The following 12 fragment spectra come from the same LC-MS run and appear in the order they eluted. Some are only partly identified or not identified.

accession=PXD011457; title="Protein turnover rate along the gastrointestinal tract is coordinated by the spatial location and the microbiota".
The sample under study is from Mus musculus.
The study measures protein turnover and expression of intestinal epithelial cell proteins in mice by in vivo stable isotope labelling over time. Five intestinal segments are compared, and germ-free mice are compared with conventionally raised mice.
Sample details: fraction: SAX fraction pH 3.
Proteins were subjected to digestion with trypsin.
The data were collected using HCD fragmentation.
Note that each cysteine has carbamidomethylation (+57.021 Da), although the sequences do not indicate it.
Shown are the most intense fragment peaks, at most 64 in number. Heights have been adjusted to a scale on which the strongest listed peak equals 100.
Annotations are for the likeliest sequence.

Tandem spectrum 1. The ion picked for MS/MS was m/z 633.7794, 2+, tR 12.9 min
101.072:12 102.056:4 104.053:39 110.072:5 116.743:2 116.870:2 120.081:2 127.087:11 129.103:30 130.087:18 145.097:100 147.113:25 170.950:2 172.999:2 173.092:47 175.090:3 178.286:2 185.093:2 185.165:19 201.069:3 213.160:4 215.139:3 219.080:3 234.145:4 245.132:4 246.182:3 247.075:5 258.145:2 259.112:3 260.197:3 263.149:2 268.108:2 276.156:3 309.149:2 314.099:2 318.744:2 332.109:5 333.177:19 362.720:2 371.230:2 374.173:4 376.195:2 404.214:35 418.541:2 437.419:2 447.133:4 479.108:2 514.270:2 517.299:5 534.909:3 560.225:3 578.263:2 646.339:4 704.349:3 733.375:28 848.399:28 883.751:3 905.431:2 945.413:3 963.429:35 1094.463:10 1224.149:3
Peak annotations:
a(2): 145.097
b(2): 173.092
Imm-M: 104.053
y(4): 404.214
y(9): 963.429
y(1)-H2O: 129.103
y(8): 848.399
y(7): 733.375
y(1): 147.113
y(3): 333.177
y(1)-NH3: 130.087
y(10): 1094.463
y(5): 517.299
MD internal: 247.075
N[+0.9840]SE internal: 332.109
DN[+0.9840]SE internal: 447.133
y(6): 646.339
Imm-E: 102.056
y(2): 276.156
y(9)-H2O: 945.413
MD-CO internal: 219.080
N[+0.9840]SE-H2O internal: 314.099
y(2)-H2O: 258.145
Top hit: TAMDN[+0.9840]SEIAGEK (confidence 99%)
PTMs: deamidation on N5
Theoretical neutral mass: 1265.5445 Da
Intensity explained: 77%
Protein: MICOS complex subunit Mic60 (Immt, Q8CAQ8)
Protein positions: 257-268

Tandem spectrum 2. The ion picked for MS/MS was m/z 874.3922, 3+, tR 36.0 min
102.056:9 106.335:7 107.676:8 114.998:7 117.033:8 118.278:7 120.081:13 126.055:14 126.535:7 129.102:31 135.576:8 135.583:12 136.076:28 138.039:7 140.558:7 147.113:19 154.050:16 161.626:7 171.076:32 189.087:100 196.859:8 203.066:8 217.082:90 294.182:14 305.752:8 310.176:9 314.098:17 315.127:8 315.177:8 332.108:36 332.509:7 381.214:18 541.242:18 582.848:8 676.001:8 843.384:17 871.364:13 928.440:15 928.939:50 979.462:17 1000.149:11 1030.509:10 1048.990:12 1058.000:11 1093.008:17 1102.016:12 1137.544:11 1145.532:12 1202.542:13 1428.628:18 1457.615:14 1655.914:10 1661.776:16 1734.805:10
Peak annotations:
a(2): 189.087
b(2): 217.082
y(16)(2+) iso1: 928.939
b(3): 332.108
y(1)-H2O: 129.102
Imm-Y: 136.076
y(1): 147.113
y(3): 381.214
y(4): 541.242
y(11): 1428.628
b(3)-H2O: 314.098
y(14)(2+): 843.384
y(20)-NH3(2+): 1093.008
y(16)(2+): 928.440
y(2): 294.182
y(7): 871.364
Imm-F: 120.081
y(22)(2+): 1202.542
y(19)-H2O(2+): 1048.990
y(19)(2+): 1058.000
Imm-E: 102.056
DS internal: 203.066
Top hit: SEDSSGTTGLSGLHRTYSQDCSFK with an M+1 precursor (confidence 90%)
PTMs: only the fixed ones
Theoretical neutral mass: 2619.1507 Da
Intensity explained: 63%
Protein: Protein polybromo-1 (Pbrm1, Q8BSQ9)
Protein positions: 931-954

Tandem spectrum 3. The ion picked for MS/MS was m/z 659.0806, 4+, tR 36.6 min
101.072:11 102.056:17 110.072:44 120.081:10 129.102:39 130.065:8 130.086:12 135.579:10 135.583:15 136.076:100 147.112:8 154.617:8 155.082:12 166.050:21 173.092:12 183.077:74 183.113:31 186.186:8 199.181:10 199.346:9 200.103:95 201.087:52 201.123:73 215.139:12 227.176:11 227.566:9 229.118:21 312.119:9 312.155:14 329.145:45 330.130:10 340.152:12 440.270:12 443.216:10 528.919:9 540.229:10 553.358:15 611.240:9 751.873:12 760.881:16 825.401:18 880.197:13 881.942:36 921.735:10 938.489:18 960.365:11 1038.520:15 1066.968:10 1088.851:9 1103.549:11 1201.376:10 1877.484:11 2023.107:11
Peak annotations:
b(2): 200.103
b(2)-NH3: 183.077
b(3): 329.145
Imm-H: 110.072
y(1)-H2O: 129.102
y(14)(2+): 881.942
y(15)(2+): 938.489
y(13)(2+): 825.401
Imm-E: 102.056
y(12)(2+): 760.881
y(17)(2+): 1038.520
y(4): 553.358
y(1)-NH3: 130.086
y(3): 440.270
y(12)-H2O(2+): 751.873
Imm-Q: 101.072
b(5)-NH3: 540.229
EAE internal: 330.130
EAEL internal: 443.216
b(3)-NH3: 312.119
y(1): 147.112
Top hit: AQEVEAELLESHQEETQQLHRK with an M+1 precursor (confidence 90%)
PTMs: none
Theoretical neutral mass: 2631.2889 Da
Intensity explained: 48%
Protein: Golgin subfamily A member 4 (Golga4, Q91VW5)
Protein positions: 2034-2055

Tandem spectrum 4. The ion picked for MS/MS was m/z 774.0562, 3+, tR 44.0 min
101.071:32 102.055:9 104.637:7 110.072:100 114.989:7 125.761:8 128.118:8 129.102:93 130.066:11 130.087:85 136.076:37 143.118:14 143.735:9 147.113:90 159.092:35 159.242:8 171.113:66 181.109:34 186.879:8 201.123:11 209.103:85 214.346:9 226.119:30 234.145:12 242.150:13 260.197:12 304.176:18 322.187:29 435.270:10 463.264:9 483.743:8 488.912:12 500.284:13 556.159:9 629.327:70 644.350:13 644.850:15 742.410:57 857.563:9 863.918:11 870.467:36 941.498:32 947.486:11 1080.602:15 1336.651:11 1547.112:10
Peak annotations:
y(1)-H2O: 129.102
y(1): 147.113
y(1)-NH3: 130.087
b(5): 629.327
b(6): 742.410
b(7): 870.467
Imm-W: 159.092
Imm-Q: 101.071
b(8): 941.498
b(4): 500.284
y(2): 260.197
y(7): 947.486
b(15)-H2O(2+): 863.918
a(1): 102.055
Top hit: ERTLELQASSEQDKEEWIK with an M+1 precursor (confidence 90%)
PTMs: none
Theoretical neutral mass: 2318.1390 Da
Intensity explained: 47%
Protein: FYVE, RhoGEF and PH domain-containing protein 4 (Fgd4, Q91ZT5)
Protein positions: 496-514

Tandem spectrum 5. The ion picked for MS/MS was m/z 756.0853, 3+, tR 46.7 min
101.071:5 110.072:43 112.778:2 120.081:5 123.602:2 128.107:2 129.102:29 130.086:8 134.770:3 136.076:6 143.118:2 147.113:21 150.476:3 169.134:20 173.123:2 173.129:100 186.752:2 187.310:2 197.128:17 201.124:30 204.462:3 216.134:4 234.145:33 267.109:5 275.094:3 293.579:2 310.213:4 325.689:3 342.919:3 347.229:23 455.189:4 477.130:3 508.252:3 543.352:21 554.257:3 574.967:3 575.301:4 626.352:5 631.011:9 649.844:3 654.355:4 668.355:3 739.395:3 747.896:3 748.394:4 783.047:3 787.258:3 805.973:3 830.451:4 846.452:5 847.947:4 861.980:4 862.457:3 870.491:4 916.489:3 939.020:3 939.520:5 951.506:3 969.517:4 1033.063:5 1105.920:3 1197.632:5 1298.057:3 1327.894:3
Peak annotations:
a(2): 173.129
Imm-H: 110.072
y(2): 234.145
b(2): 201.124
y(1)-H2O: 129.102
y(3): 347.229
y(5): 543.352
y(1): 147.113
PV-CO internal: 169.134
PV internal: 197.128
y(1)-NH3: 130.086
Imm-Q: 101.071
y(16)(2+) iso1: 939.520
y(18)(2+): 1033.063
Imm-F: 120.081
HE internal: 267.109
STHE internal: 455.189
y(15)(2+): 870.491
y(15)-NH3(2+): 861.980
y(2)-H2O: 216.134
PVL internal: 310.213
y(16)(2+): 939.020
b(11)(2+): 649.844
y(14)(2+): 805.973
b(5)-H2O: 508.252
Top hit: TVSTHEVFLQRLSSHPVLSK with an M+1 precursor (confidence 99%)
PTMs: none
Theoretical neutral mass: 2264.2277 Da
Intensity explained: 75%
Protein: Sorting nexin-5 (Snx5, Q9D8U8)
Protein positions: 139-158

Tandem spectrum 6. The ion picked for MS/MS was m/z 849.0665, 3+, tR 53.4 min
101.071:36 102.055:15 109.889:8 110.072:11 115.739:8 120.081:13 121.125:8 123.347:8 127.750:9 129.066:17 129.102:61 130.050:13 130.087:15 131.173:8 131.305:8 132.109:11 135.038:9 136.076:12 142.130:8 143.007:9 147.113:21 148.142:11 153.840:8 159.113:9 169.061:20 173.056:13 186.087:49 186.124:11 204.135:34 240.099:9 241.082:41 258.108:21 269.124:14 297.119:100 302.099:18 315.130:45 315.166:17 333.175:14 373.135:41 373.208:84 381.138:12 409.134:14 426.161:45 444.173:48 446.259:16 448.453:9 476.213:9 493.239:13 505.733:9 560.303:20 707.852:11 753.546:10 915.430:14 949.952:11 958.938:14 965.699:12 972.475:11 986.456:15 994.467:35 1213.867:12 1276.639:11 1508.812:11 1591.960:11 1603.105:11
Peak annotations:
b(3)-H2O: 297.119
y(1)-H2O: 129.102
GQ internal: 186.087
b(4): 444.173
b(3): 315.130
b(4)-H2O: 426.161
Imm-Q: 101.071
y(17)(2+): 994.467
y(2): 204.135
QE internal: 258.108
y(1): 147.113
b(2)-H2O: 169.061
y(5): 560.303
y(3)-H2O: 315.166
y(4): 446.259
a(1): 102.055
y(1)-NH3: 130.087
y(3): 333.175
y(16)(2+): 958.938
y(15)(2+): 915.430
Imm-H: 110.072
y(16)-H2O(2+): 949.952
y(2)-H2O: 186.124
y(10): 1276.639
QE-H2O internal: 240.099
Top hit: EGQELASVSDDHTCRIWNLEGK with an M+1 precursor (confidence 99%)
PTMs: only the fixed ones
Theoretical neutral mass: 2543.1711 Da
Intensity explained: 55%
Protein: Nucleoporin Nup37 (Nup37, Q9CWU9)
Protein positions: 136-157

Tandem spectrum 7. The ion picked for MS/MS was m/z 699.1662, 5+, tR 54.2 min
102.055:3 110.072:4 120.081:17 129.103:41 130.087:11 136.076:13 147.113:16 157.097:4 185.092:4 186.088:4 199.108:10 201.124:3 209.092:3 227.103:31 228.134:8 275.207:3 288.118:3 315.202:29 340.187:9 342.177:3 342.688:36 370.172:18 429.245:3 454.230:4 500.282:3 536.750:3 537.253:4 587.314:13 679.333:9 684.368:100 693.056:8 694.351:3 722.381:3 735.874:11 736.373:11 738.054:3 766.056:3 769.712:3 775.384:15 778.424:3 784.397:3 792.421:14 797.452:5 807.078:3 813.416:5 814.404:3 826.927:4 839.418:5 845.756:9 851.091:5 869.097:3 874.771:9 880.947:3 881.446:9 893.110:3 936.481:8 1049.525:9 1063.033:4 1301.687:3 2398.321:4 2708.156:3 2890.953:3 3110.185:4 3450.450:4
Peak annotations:
y(7): 684.368
y(1)-H2O: 129.103
y(7)(2+): 342.688
PE internal: 227.103
y(3): 315.202
PSAN internal: 370.172
y(1): 147.113
b(19)(3+): 775.384
b(13)(2+): 792.421
y(6): 587.314
Imm-Y: 136.076
y(1)-NH3: 130.087
b(12)(2+) iso1: 736.373
b(12)(2+): 735.874
PE-CO internal: 199.108
b(11)(2+): 679.333
PEL internal: 340.187
b(22)(3+): 874.771
b(17)(2+): 1049.525
LN internal: 228.134
b(15)(2+): 936.481
y(8): 797.452
b(21)(3+): 851.091
PELN internal: 454.230
PS-CO internal: 157.097
PS internal: 185.092
Imm-H: 110.072
b(8)(2+) iso1: 537.253
NA internal: 186.088
b(8)(2+): 536.750
a(1): 102.055
y(5): 500.282
y(4): 429.245
y(2)-NH3: 201.124
PE-H2O internal: 209.092
Top hit: ERYQSHRDTIALLCKPEPELNAAIPSANPAK with an M+2 precursor (confidence 98%)
PTMs: only the fixed ones
Theoretical neutral mass: 3488.7834 Da
Intensity explained: 79%
Protein: Programmed cell death 6-interacting protein (Pdcd6ip, Q9WU78)
Protein positions: 511-541

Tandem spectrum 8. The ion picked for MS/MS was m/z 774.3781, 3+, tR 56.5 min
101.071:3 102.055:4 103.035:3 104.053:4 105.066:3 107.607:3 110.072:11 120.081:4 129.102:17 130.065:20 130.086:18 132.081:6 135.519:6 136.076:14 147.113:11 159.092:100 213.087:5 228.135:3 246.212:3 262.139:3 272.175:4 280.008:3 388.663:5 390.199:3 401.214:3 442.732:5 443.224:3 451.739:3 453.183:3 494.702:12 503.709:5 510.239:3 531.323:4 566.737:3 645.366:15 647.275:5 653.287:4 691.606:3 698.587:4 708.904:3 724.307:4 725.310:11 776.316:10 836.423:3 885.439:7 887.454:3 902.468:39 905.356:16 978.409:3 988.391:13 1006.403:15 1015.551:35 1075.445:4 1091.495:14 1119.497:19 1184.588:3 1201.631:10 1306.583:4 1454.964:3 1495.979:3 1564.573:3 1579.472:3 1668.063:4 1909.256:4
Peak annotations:
Imm-W: 159.092
y(7): 902.468
y(8): 1015.551
b(9): 1119.497
y(1)-NH3: 130.086
y(1)-H2O: 129.102
b(7): 905.356
b(8): 1006.403
y(5): 645.366
a(9): 1091.495
b(8)-H2O: 988.391
b(8)-H2O(2+): 494.702
y(1): 147.113
y(9): 1201.631
b(6): 776.316
y(7)-NH3: 885.439
y(7)-H2O(2+): 442.732
b(6)(2+): 388.663
b(8)(2+): 503.709
b(5): 647.275
b(10)(2+): 653.287
Imm-E: 102.055
y(4): 531.323
Imm-M: 104.053
a(1): 101.071
a(8): 978.409
y(3)-NH3: 401.214
y(7)-NH3(2+): 443.224
y(7)(2+): 451.739
y(2): 262.139
NI internal: 228.135
b(7)(2+): 453.183
Top hit: QRACMEETLWLQENIRDK with an M+1 precursor (confidence 95%)
PTMs: only the fixed ones
Theoretical neutral mass: 2319.1100 Da
Intensity explained: 73%

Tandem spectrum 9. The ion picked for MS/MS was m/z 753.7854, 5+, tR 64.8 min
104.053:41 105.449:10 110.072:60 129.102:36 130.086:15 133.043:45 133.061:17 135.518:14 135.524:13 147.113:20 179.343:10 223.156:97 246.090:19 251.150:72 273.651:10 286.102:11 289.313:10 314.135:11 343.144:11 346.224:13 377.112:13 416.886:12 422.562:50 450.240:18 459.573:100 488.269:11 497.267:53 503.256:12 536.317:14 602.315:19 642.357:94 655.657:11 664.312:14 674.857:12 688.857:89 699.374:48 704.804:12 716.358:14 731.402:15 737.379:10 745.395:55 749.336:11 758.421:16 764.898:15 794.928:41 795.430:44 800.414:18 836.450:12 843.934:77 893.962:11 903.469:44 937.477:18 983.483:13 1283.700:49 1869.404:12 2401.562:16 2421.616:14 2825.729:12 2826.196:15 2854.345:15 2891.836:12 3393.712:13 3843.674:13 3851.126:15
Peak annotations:
b(12)(3+): 459.573
a(2): 223.156
y(13)(2+): 642.357
b(12)(2+): 688.857
y(17)(2+): 843.934
b(2): 251.150
Imm-H: 110.072
b(13)(2+): 745.395
b(13)(3+): 497.267
y(13): 1283.700
y(14)(2+): 699.374
Imm-C(cam): 133.043
b(14)(2+) iso1: 795.430
b(14)(2+): 794.928
Imm-M: 104.053
y(1)-H2O: 129.102
y(1): 147.113
MN internal: 246.090
y(16)(2+): 800.414
y(8): 758.421
y(1)-NH3: 130.086
y(15)(2+): 764.898
y(11)(2+): 536.317
b(3)-H2O: 346.224
TDC internal: 377.112
b(11)(3+): 416.886
y(6): 503.256
b(15)-H2O(2+): 836.450
b(17)(3+): 655.657
b(16)-H2O(2+): 893.962
PDT internal: 314.135
MNP internal: 343.144
Top hit: HIITTTRSHSNQLVTDCISAMNPDTVLRVGGAGNK with an M+1 precursor (confidence 99%)
PTMs: only the fixed ones
Theoretical neutral mass: 3762.8894 Da
Intensity explained: 71%
Protein: 3'(2'),5'-bisphosphate nucleotidase 1 (Bpnt1, Q9Z0S1)
Protein positions: 190-224

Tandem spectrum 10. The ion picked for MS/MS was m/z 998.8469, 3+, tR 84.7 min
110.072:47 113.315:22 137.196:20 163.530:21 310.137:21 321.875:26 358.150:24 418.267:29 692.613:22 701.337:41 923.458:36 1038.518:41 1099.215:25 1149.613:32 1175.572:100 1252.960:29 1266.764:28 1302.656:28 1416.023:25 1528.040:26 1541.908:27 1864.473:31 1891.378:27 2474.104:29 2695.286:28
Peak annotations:
b(10): 1175.572
Imm-H: 110.072
b(12)(2+): 701.337
b(9): 1038.518
y(11): 1149.613
y(4): 418.267
Top hit: AVGACRIFYHPETTQLMILSASEATVK with an M+1 precursor (confidence 55%) or none of these (confidence 45%)

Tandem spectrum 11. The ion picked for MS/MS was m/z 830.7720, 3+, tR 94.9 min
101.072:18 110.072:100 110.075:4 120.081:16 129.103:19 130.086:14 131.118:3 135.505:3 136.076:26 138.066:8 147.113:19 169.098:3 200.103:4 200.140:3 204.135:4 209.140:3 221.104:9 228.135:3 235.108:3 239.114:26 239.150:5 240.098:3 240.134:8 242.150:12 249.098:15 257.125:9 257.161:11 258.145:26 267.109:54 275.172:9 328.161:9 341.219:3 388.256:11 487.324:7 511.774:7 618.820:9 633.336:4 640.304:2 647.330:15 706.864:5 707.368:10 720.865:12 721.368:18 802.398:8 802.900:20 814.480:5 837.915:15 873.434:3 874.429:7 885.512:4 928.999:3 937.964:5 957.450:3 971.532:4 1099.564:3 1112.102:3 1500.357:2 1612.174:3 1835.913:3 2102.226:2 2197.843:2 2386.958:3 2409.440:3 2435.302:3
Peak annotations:
Imm-H: 110.072
b(2): 267.109
Imm-Y: 136.076
y(2)-NH3: 258.145
a(2): 239.114
b(15)(2+) iso1: 802.900
y(1)-H2O: 129.103
y(1): 147.113
b(14)(2+) iso1: 721.368
Imm-Q: 101.072
Imm-F: 120.081
b(2)-H2O: 249.098
b(16)(2+): 837.915
b(13)(2+): 647.330
y(1)-NH3: 130.086
LQ internal: 242.150
b(14)(2+): 720.865
y(2)-H2O: 257.161
y(3): 388.256
QQ internal: 257.125
y(2): 275.172
AQQ internal: 328.161
b(12)(2+): 618.820
b(15)(2+): 802.398
b(10)(2+): 511.774
y(4): 487.324
y(7): 814.480
y(8): 885.512
AQ internal: 200.103
b(17)(2+): 873.434
QV internal: 228.135
QV-CO internal: 200.140
YA internal: 235.108
QVL internal: 341.219
Top hit: HEGTGGRTLLVDGFYAAQQVLQK with an M+2 precursor (confidence 99%)
PTMs: none
Theoretical neutral mass: 2487.2870 Da
Intensity explained: 81%
Protein: Trimethyllysine dioxygenase, mitochondrial (Tmlhe, Q91ZE0)
Protein positions: 262-284

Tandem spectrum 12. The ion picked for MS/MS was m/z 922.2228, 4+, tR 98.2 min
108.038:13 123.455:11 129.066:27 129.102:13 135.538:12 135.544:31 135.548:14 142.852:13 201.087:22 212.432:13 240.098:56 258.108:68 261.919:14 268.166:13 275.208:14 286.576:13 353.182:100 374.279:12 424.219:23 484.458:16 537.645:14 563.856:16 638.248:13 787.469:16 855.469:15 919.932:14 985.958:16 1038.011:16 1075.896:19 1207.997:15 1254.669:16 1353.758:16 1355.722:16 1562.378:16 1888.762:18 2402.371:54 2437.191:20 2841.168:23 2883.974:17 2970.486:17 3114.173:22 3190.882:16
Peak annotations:
b(3)-H2O: 353.182
b(2): 258.108
b(2)-H2O: 240.098
b(4)-H2O: 424.219
y(12): 1355.722
y(11): 1254.669
y(7): 855.469
y(2): 275.208
y(1)-H2O: 129.102
y(3): 374.279
Top hit: EQLAELQNGFVRLTNENMEITSALQSEQHVKK with an M+1 precursor (confidence 55%) or none of these (confidence 45%)